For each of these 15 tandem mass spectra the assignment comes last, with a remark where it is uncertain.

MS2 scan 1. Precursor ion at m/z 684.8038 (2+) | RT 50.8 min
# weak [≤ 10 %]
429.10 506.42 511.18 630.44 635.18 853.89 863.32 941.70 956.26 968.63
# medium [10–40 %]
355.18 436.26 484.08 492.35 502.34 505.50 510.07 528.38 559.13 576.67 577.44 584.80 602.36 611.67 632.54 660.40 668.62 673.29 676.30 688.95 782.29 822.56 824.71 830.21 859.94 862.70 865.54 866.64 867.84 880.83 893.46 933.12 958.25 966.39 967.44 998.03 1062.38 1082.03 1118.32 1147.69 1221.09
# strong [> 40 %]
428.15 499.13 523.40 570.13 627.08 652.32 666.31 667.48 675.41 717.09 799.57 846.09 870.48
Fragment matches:
mz,ion
436.26,y3
523.40,y4
652.32,y5
799.57,y6
870.48,y7
528.38,y10^2
584.80,y11^2
428.15,b5
499.13,b6
570.13,b7
717.09,b8
1062.38,b11-H2O
675.41,prec-H2O^2
429.10,b5+i
Interpretation: C[+39.9949]GIGGAAFESFNR (more likely than not)

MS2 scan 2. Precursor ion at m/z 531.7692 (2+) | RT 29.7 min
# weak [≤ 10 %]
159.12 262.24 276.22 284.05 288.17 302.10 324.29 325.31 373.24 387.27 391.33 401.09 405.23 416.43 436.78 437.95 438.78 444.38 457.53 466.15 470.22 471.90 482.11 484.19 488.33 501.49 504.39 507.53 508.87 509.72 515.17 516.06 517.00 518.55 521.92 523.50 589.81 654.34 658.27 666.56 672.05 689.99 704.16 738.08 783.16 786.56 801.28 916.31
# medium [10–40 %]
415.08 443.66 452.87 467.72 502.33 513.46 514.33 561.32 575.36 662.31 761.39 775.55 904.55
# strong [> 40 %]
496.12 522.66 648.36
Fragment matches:
mz,ion
262.24,y2
391.33,y3
504.39,y4
561.32,y5
648.36,y6
761.39,y7
904.55,y8
452.87,y8^2
496.12,y9^2
159.12,b2
302.10,b3
502.33,b5
373.24,y3-H2O
484.19,b5-H2O
654.34,b7-H2O
387.27,a4
522.66,prec-H2O^2
Interpretation: ASE[+14.0157]LSGLEDK (highly likely)

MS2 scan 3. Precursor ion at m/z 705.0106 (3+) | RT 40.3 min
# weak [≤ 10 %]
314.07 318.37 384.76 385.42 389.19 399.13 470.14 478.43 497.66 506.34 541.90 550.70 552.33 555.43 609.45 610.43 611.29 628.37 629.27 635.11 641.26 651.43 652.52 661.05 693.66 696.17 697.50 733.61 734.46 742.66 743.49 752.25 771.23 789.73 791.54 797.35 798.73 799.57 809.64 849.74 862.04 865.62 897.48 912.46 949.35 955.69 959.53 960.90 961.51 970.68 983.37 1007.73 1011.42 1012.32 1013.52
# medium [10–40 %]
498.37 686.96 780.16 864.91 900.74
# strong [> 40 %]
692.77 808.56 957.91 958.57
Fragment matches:
mz,ion
389.19,y4
552.33,y5
912.46,y9
550.70,y11^2
742.66,y14^2
628.37,b6
791.54,b7
1011.42,b9
498.37,y10-H2O^2 or b5-NH3
780.16,b15^2 or y8-NH3
629.27,b6+i
1012.32,b9+i
Interpretation: TAQLTIYGYSTDTSGYAGNK at M+2 (highly likely)

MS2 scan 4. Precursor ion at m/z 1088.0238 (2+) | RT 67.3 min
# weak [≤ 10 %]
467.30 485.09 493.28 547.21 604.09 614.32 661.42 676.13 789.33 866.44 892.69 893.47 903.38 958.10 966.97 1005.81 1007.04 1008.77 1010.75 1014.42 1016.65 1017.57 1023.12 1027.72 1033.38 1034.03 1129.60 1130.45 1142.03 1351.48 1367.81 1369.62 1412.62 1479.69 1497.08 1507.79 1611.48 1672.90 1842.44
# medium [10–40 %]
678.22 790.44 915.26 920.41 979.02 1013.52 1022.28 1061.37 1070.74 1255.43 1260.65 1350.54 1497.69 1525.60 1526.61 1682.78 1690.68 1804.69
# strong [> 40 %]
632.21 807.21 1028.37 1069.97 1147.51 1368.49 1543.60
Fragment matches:
mz,ion
493.28,y4
678.22,y6
807.21,y7
920.41,y8
1033.38,y9
1147.51,y10
1260.65,y11
1543.60,y14
1690.68,y15
1804.69,y16
485.09,b4
632.21,b5
915.26,b8
1028.37,b9
1255.43,b11
1368.49,b12
1497.69,b13
1682.78,b15
547.21,y5-NH3
789.33,y7-H2O
1130.45,y10-NH3
1525.60,y14-H2O
1526.61,y14-NH3
614.32,b5-H2O
1350.54,b12-H2O
1479.69,b13-H2O
1369.62,b12+i
Interpretation: [+27.9949]-ITQNFPGEINLIENAC[+57.0215]NSL (more likely than not)

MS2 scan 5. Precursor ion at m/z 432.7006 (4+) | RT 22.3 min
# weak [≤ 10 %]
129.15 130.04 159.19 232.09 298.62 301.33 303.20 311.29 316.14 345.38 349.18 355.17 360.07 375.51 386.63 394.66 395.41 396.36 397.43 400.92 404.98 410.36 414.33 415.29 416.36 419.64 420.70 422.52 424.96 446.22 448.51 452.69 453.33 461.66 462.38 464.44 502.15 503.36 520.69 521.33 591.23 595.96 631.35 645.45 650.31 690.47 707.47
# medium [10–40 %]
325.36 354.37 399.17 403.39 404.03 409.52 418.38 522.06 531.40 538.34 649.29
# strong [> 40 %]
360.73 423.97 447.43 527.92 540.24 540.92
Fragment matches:
mz,ion
303.20,y2
354.37,y5^2
404.03,y6^2
447.43,y7^2
540.24,y8^2
360.73,y8^3
403.39,y9^3
349.18,b3
521.33,b5
649.29,b6
325.36,b6^2
531.40,y8-H2O^2
631.35,b6-H2O
409.52,b7-H2O^2
418.38,y3 or b7^2
159.19,W immonium
650.31,b6+i
Interpretation: KGYN[+0.9840]GQWSVEC[+57.0215]DKR (more likely than not) or KGYNGQ[+0.9840]WSVEC[+57.0215]DKR (less likely)
Localization is not certain.

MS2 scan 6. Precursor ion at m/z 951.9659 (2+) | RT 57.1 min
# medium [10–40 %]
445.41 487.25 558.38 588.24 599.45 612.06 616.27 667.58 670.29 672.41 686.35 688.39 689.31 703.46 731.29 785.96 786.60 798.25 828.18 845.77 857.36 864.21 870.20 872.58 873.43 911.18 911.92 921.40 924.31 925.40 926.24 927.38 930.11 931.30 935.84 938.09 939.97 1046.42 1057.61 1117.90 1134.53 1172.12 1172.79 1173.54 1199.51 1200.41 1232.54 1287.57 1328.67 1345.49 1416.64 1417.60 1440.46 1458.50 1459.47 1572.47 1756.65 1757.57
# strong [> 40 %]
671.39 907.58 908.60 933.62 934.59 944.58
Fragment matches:
mz,ion
445.41,y4
558.38,y5
671.39,y6
786.60,y7
857.36,y8
944.58,y9
1057.61,y10
1172.79,y11
1287.57,y12
1416.64,y13
487.25,b5
616.27,b6
731.29,b7
1046.42,b10
1232.54,b12
1345.49,b13
1458.50,b14
1572.47,b15
1756.65,b17
907.58,y17-H2O^2
828.18,b8-H2O
588.24,a6
672.41,y6+i
1417.60,y13+i
1459.47,b14+i
Interpretation: ASE[+14.0157]NAEDDISADLLNAIK (highly likely)

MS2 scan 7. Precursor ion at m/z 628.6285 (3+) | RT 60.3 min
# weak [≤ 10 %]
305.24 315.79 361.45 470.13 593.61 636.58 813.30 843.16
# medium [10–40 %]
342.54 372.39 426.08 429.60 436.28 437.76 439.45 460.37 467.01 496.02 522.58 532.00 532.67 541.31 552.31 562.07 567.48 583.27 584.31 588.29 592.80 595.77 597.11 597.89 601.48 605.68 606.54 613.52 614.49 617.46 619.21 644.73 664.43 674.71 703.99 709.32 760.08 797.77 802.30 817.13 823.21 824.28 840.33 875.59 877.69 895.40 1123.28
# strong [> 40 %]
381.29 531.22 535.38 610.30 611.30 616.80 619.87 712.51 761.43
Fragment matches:
mz,ion
436.28,y3
535.38,y4
664.43,y5
761.43,y6
381.29,y6^2
531.22,y9^2
588.29,y10^2
644.73,y11^2
709.32,b5
823.21,b6
1123.28,b9
562.07,b9^2
496.02,y8^2 or b8-H2O^2
824.28,b6+i
Interpretation: FDWFLNADNPQ[+0.9840]VNFR (highly likely)

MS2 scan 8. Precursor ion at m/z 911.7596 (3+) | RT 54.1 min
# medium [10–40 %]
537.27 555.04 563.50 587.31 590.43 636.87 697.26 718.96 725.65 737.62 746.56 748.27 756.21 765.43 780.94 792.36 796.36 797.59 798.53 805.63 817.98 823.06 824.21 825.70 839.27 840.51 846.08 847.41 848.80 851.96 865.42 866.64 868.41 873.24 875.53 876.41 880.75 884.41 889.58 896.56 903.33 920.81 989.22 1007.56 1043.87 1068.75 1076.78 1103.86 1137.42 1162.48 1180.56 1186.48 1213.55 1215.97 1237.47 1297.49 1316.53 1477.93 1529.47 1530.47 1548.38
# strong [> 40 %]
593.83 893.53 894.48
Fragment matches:
mz,ion
563.50,y4
593.83,y10^2
718.96,y12^2
840.51,y15^2
1180.56,y21^2
1297.49,b13
823.06,b16^2
797.59,a8
Interpretation: TDGTSTVYDNN[+0.9840]GASYPIQDAVFLQR (about even)

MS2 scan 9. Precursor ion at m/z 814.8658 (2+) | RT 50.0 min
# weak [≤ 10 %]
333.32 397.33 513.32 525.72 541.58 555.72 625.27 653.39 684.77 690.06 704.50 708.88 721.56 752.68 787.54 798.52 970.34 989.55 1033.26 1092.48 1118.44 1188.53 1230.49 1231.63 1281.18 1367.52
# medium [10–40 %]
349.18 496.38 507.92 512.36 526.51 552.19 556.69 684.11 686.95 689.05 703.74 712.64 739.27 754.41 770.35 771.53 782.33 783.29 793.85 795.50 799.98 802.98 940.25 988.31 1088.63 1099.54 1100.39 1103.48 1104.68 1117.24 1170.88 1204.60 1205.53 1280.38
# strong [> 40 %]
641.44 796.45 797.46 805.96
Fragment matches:
mz,ion
349.18,y2
512.36,y3
641.44,y4
754.41,y5
940.25,y7
1103.48,y8
552.19,y8^2
1204.60,y9
1367.52,y10
988.31,b9
1280.38,b11
970.34,b9-H2O
1099.54,b10-H2O
805.96,prec-H2O^2
513.32,y3+i
1205.53,y9+i
1281.18,b11+i
Interpretation: GFGYTYEGLEYW[+15.9949]K (more likely than not)

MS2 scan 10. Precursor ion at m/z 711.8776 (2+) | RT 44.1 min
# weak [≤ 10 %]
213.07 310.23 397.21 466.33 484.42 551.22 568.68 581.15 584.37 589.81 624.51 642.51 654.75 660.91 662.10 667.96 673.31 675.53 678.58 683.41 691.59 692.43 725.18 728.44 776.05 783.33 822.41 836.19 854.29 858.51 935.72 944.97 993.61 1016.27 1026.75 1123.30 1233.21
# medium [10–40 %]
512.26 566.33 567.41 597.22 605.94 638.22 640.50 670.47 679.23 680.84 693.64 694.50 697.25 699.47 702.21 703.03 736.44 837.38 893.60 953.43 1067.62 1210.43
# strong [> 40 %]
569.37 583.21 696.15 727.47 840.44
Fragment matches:
mz,ion
310.23,y2
397.21,y3
512.26,y4
569.37,y5
670.47,y6
727.47,y7
840.44,y8
953.43,y9
1067.62,y10
1210.43,y11
605.94,y11^2
213.07,b2
583.21,b5
854.29,b8
1026.75,b10
551.22,y5-H2O
822.41,y8-H2O
566.33,b5-NH3
678.58,b6-H2O
736.44,b7-NH3
837.38,b8-NH3
893.60,b9-H2O
703.03,prec-H2O^2
584.37,b5+i
728.44,y7+i
Interpretation: VLE[+14.0157]NLLGTGDSYK (highly likely)

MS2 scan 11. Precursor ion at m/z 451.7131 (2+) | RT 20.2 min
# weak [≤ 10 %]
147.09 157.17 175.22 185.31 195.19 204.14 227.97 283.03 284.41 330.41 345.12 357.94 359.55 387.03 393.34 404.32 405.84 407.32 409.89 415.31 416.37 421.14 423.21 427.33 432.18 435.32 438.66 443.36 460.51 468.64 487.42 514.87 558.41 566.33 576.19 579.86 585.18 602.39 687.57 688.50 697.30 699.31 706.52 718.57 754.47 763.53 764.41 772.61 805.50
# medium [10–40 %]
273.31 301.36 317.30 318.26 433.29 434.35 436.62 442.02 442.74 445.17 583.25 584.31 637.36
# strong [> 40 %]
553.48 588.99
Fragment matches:
mz,ion
204.14,y2
301.36,y3
487.42,y4
558.41,y5
718.57,y6
805.50,y7
185.31,b2
345.12,b3
416.37,b4
602.39,b5
699.31,b6
584.31,b5-H2O
157.17,a2
317.30,a3
442.74,prec-H2O^2
585.18,b5-H2O+i
Interpretation: PSC[+57.0215]AWPGK (almost certain)

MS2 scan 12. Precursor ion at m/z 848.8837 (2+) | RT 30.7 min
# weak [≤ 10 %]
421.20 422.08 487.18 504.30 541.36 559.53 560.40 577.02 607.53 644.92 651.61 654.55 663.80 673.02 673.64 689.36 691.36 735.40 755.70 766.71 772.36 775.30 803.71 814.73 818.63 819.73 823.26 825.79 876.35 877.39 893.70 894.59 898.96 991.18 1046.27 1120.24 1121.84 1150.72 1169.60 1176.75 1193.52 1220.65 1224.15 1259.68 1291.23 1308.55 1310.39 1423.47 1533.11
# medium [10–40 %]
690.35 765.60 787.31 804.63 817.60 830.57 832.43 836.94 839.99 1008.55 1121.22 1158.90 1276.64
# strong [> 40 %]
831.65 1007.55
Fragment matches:
mz,ion
504.30,y4
651.61,y5
765.60,y6
893.70,y7
1007.55,y8
1276.64,y11
421.20,b4
690.35,b7
804.63,b8
1193.52,b11
1308.55,b12
1259.68,y11-NH3
559.53,b6-H2O
560.40,b6-NH3
787.31,b8-NH3
1176.75,b11-NH3
839.99,prec-H2O^2
691.36,b7+i
766.71,y6+i
1008.55,y8+i
Interpretation: N[+0.9840]GM[+15.9949]TGVINQNFDNQK (almost certain)

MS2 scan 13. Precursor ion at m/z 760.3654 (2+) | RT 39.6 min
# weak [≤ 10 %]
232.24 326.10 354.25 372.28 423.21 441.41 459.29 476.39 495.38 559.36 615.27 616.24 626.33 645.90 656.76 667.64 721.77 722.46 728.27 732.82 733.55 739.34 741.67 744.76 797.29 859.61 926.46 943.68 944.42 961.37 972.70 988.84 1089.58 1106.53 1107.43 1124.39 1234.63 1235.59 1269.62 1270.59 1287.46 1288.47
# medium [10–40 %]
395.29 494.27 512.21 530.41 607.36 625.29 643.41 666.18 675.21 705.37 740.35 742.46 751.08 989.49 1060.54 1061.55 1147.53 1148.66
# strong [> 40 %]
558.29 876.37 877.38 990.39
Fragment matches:
mz,ion
232.24,y2
395.29,y3
558.29,y4
705.37,y5
876.37,y7
989.49,y8
1060.54,y9
1147.53,y10
1234.63,y11
675.21,y13^2
372.28,b5
459.29,b6
530.41,b7
643.41,b8
961.37,b11
354.25,b5-H2O
512.21,b7-H2O
625.29,b8-H2O
739.34,b9-H2O
740.35,b9-NH3
944.42,b11-NH3
1106.53,b12-H2O
1269.62,b13-H2O
1270.59,b13-NH3
751.08,prec-H2O^2
559.36,y4+i
626.33,b8-H2O+i
Interpretation: GLGGSSAINGFYYGR at M+1 (highly likely)

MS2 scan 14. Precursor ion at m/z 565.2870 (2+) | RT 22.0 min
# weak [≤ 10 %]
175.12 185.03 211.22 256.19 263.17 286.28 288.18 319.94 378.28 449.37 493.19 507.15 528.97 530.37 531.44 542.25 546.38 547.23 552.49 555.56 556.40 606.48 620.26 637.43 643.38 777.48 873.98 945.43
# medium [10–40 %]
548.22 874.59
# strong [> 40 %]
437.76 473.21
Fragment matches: none
Interpretation: not identified

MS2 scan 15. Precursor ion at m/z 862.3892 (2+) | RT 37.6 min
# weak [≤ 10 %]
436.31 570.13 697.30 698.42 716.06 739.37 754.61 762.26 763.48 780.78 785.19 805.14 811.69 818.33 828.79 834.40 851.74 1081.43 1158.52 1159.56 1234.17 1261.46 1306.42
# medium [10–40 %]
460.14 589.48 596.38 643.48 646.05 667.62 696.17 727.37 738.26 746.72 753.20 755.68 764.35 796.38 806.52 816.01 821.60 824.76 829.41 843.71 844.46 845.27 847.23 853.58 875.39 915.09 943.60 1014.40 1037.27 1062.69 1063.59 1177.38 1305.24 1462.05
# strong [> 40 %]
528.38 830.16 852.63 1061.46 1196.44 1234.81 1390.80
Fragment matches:
mz,ion
528.38,y4
643.48,y5
943.60,y8
1014.40,y9
589.48,y10^2
1234.81,y11
667.62,y12^2
1390.80,y13
696.17,y13^2
852.63,b8
1081.43,b10
1196.44,b11
763.48,b7-H2O
834.40,b8-H2O
Interpretation: WM[+15.9949]GVGYAANDDPE[+14.0157]IR (about even) or W[+15.9949]MGVGYAANDDPE[+14.0157]IR (less likely)
Localization is not certain.

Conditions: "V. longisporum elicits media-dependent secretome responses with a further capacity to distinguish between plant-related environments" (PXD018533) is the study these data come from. The sample material stems from Verticillium longisporum. The study compares the secreted proteins (exoproteome) of the vascular plant pathogen Verticillium longisporum grown in different media, including non-plant media, pectin-rich simulated xylem medium and xylem sap extracted from Brassica napus. Pre-grown mycelium was shifted into each medium for four days, and supernatant proteins were analysed by gel-based label-free LC-MS/MS. Recorded for this sample: strain: Vl43; material: culture supernatant (exoproteome); medium: simulated xylem medium; time: 4 days in test medium after 4 days pre-culture. Enzymatic digestion was performed using trypsin. Acquisition: CID on LTQ Orbitrap Velos. Fragment m/z values are accurate only to about 0.5.